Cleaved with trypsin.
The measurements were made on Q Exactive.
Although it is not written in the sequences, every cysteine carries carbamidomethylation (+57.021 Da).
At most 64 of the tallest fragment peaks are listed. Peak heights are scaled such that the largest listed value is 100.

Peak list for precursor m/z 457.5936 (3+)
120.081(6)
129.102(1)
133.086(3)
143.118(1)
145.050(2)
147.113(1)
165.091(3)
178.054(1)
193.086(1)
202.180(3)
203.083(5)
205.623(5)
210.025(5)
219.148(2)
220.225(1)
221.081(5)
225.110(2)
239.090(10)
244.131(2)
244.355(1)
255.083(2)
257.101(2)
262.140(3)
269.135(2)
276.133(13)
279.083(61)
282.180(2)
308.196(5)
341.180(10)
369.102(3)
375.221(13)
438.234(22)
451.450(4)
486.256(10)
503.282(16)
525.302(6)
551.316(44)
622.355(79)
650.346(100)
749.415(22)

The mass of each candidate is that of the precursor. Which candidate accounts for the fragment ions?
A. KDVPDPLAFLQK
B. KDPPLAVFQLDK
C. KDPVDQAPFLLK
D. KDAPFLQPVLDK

KDPPLAVFQLDK, choice B. Counting the matched b and y ions gives 2 for A, 11 for B, 3 for C and 4 for D.

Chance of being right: 0.99
Assignments: 650.346 -> y5, 622.355 -> b6, 551.316 -> b5, 749.415 -> y6, 438.234 -> b4, 503.282 -> y4, 276.133 -> internal-FQ, 375.221 -> y3, 341.180 -> b3, 486.256 -> y4-NH3, 120.081 -> F immonium, 308.196 -> internal-PPL, 262.140 -> y2, 244.131 -> b2, 282.180 -> internal-PLA, 147.113 -> y1, 129.102 -> y1-H2O